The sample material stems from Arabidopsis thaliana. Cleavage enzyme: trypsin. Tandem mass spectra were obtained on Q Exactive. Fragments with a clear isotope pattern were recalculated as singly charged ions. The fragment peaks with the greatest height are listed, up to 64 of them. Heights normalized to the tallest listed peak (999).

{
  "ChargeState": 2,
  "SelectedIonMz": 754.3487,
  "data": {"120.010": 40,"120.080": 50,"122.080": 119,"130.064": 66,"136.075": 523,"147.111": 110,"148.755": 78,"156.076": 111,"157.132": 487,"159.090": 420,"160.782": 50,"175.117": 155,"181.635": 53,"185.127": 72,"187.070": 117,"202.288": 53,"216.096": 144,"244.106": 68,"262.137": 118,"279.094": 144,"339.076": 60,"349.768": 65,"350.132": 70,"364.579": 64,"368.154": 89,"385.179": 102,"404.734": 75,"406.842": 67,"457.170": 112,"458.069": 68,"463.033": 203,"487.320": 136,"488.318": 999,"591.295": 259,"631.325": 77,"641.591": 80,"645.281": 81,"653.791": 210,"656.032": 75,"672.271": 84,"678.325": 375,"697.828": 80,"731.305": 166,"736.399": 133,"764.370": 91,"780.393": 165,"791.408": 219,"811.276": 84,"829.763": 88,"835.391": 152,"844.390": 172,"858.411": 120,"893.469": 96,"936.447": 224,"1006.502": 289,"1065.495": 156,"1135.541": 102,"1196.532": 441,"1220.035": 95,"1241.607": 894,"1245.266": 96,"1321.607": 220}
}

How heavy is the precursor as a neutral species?
M = (m/z − 1.00728) × 2 = 1506.683 Da.

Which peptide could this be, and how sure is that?
1. WGEESQLSSEIDK | 99%

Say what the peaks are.
immonium W at 159.090, y6 at 678.325, y9 at 1006.502, y5 at 591.295, y12 at 1321.607, y7 at 791.408, y2 at 262.137, y1 at 147.111, y10 at 1135.541, b2 at 244.106

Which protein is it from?
Structural maintenance of chromosomes protein 3 (SMC3, Q56YN8), residues 473 to 485; the same sequence is also encoded elsewhere (other genes: 4).

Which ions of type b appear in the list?
b2.

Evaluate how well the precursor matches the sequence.
Calculated m/z: 754.3492; error: -0.6 ppm.

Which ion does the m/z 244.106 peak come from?
At m/z 244.106: b2, corresponding to the first 2 residues (WG), charge 1+.